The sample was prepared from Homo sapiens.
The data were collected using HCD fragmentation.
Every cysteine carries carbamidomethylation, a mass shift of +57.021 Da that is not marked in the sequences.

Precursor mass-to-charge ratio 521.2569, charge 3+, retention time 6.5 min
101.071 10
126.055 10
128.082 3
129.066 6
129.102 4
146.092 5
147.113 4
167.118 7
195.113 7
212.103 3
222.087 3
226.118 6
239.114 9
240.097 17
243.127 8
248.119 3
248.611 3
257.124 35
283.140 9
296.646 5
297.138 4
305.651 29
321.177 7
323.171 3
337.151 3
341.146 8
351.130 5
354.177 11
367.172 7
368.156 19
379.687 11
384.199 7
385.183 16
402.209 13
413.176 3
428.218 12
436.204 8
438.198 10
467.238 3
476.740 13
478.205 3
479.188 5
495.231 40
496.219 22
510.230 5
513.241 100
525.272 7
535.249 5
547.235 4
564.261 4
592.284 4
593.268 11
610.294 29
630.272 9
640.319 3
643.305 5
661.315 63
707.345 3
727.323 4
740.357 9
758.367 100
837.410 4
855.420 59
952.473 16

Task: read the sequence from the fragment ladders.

The precursor m/z of 521.2569 at charge 3+ translates to a neutral mass of 1560.749 Da.

y ions: C-terminus first, starting mass water plus a proton (19.018):
y1 147.113: +128.095 = K
y3 321.177: +174.064 = a mass that would fit S + S
y4 436.204: +115.027 = D
y5 564.261: +128.057 = Q
y6 661.315: +97.054 = P
y7 758.367: +97.052 = P
y8 855.420: +97.053 = P
y9 952.473: +97.053 = P
The last y ion falls 609.28 short of MH+, which corresponds to a gap (residues unknown)

b series from the N-terminal end, starting value H+ (1.007):
b2 257.124: +256.117 = a mass that would fit Q + Q
b3 385.183: +128.059 = Q
b4 513.241: +128.058 = Q
b5 610.294: +97.053 = P
b6 707.345: +97.051 = P

Reading, N- to C-terminus: <256.117>QQPPPPPQD<174.064>K (unresolved stretches are given as masses).

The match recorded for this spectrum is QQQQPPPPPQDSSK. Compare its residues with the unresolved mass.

QQ accounts for the 256.117 gap (calc. 256.117).
SS accounts for the 174.064 gap (calc. 174.064).
The whole peptide comes to 1560.753 Da, against 1560.749 measured.

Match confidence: firm, 99%
Peak identities:
* 101.07 = a(1)
* 129.10 = y(1)-H2O
* 147.11 = y(1)
* 167.12 = PP-CO internal
* 195.11 = PP internal
* 226.12 = QP internal
* 239.11 = b(2)-H2O
* 240.10 = b(2)-NH3
* 257.12 = b(2)
* 321.18 = y(3)
* 323.17 = QPP internal
* 341.15 = PQD internal
* 354.18 = QQP internal
* 367.17 = b(3)-H2O
* 368.16 = b(3)-NH3
* 379.69 = y(7)²⁺
* 385.18 = b(3)
* 428.22 = y(8)²⁺
* 436.20 = y(4)
* 438.20 = PPQD internal
* 476.74 = y(9)²⁺
* 495.23 = b(4)-H2O
* 496.22 = b(4)-NH3
* 513.24 = b(4)
* 535.25 = PPPQD internal
* 547.24 = y(5)-NH3
* 564.26 = y(5)
* 592.28 = b(5)-H2O
* 593.27 = b(5)-NH3
* 610.29 = b(5)
* 643.31 = y(6)-H2O
* 661.32 = y(6)
* 707.35 = b(6)
* 740.36 = y(7)-H2O
* 758.37 = y(7)
* 837.41 = y(8)-H2O
* 855.42 = y(8)
* 952.47 = y(9)